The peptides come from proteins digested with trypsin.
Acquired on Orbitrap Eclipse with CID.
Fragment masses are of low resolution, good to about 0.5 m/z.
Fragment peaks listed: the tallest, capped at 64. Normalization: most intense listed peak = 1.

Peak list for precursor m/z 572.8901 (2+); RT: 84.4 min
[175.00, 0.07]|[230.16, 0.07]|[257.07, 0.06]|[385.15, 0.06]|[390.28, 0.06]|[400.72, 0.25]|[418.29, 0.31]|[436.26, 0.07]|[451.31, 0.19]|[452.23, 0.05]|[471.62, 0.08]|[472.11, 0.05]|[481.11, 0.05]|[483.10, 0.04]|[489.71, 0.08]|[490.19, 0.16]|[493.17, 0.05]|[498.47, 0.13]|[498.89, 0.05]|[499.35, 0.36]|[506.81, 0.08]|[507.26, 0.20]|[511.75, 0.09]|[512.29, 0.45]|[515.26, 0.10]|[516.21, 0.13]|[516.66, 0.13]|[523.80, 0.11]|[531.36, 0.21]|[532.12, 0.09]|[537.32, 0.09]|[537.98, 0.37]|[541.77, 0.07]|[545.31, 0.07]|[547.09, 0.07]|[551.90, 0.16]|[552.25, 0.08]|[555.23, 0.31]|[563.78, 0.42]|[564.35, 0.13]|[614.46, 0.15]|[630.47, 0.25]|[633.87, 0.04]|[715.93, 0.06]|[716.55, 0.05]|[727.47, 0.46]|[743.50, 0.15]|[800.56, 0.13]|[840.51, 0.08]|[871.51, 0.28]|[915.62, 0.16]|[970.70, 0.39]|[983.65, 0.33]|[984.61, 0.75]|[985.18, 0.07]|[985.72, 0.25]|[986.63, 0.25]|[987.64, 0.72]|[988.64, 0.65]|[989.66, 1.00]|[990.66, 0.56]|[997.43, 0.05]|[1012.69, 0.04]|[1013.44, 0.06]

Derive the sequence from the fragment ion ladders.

For precursor m/z 572.8901 and charge 2+: neutral mass 1143.766 Da.

Stepping through the y ions from the C-terminus, beginning from water plus a proton (19.018):
y1 175.00: +155.98 = R
y? 515.26: +340.26 = a stretch that the mass alone does not identify
y? 614.46: +99.20 = V
y? 727.47: +113.01 = L/I
From the last y ion to the whole peptide (MH+): 417.30 = L/I with the terminal +304.21

From the N-terminus, the b series, with one proton (1.007) as its origin:
b1 418.29: +417.28 = L/I with the terminal +304.21
b2 531.36: +113.07 = L/I
b3 630.47: +99.11 = V
b4 743.50: +113.03 = L/I
b5 800.56: +57.06 = G
b6 871.51: +70.95 = A
b7 970.70: +99.19 = V
From the end of the b ladder to the whole peptide (MH+, less water): 156.06 = R

The peptide matched here is (tmtpro)-LLVLGAVR; its mass is calculated as 1143.766 Da. The masses do not tell L from I, so that choice is not read from the ladders.

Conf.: 99%
Matched peaks: y1 175.00, y2-NH3 257.07, y4-NH3 385.15, a1 390.28, b1 418.29, y5 515.26, b2 531.36, precursor-H2O++ 563.78, y6 614.46, b3 630.47, y7 727.47, b4 743.50, b5 800.56, b6 871.51, b7 970.70